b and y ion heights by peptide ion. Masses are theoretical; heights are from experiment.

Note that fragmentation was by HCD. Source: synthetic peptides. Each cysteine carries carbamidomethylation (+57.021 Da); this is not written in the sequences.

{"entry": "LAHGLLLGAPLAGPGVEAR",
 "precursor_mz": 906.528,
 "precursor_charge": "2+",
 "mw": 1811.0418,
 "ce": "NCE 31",
 "mass_to_charge": [175.119, 185.128, 246.156, 322.187, 375.199, 379.209, 483.772, 492.293, 564.350, 605.377, 628.341, 685.363, 718.461, 756.400, 775.482, 814.468, 846.520, 849.986, 869.484, 943.572, 966.537, 1037.574, 1056.656, 1094.595, 1127.693, 1184.715, 1207.679, 1320.763, 1433.848, 1490.869, 1566.900, 1627.928],
 "int": [6, 1, 14, 27, 3, 32, 1, 55, 1, 50, 8, 14, 24, 8, 13, 24, 21, 2, 3, 1, 87, 21, 1, 100, 3, 1, 58, 40, 11, 31, 1, 1],
 "annotation": ["y1", "b2", "y2", "b3", "y3", "b4", "y10(2+)", "b5", "b12(2+)", "b6", "y6", "y7", "b7", "y8", "b8", "y17(2+)", "b9", "y18(2+)", "y9", "b10", "y10", "y11", "b11", "y12", "b12", "b13", "y13", "y14", "y15", "y16", "b17", "y17"]}

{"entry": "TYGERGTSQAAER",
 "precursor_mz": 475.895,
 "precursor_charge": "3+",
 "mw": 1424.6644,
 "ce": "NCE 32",
 "mass_to_charge": [175.119, 223.622, 265.118, 304.162, 375.199, 446.236, 488.252, 552.773, 574.294, 581.284, 626.284, 661.326, 662.816, 664.305, 762.374, 765.353, 819.396, 852.385],
 "int": [4, 1, 4, 1, 4, 7, 3, 2, 2, 100, 1, 2, 22, 1, 1, 1, 2, 1],
 "annotation": ["y1", "y4(2+)", "b2", "y2", "y3", "y4", "y9(2+)", "y10(2+)", "y5", "y11(2+)", "b12(2+)", "y6", "y12(2+)", "b6", "y7", "b7", "y8", "b8"]}

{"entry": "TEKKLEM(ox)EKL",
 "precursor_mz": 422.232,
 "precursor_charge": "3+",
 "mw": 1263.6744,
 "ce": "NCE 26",
 "mass_to_charge": [132.102, 231.098, 260.197, 453.752, 517.799, 536.275, 567.297, 582.321, 665.317, 778.401, 906.496],
 "int": [23, 27, 7, 7, 100, 11, 45, 25, 7, 9, 9],
 "annotation": ["y1", "b2", "y2", "y7(2+)", "y8(2+)", "y4", "b9(2+)", "y9(2+)", "y5", "y6", "y7"]}

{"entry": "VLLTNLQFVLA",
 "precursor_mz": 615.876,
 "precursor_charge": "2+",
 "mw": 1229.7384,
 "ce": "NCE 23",
 "mass_to_charge": [203.139, 213.160, 449.276, 654.419, 782.477, 929.545, 1028.614],
 "int": [100, 24, 8, 7, 13, 50, 88],
 "annotation": ["y2", "b2", "y4", "b6", "b7", "b8", "b9"]}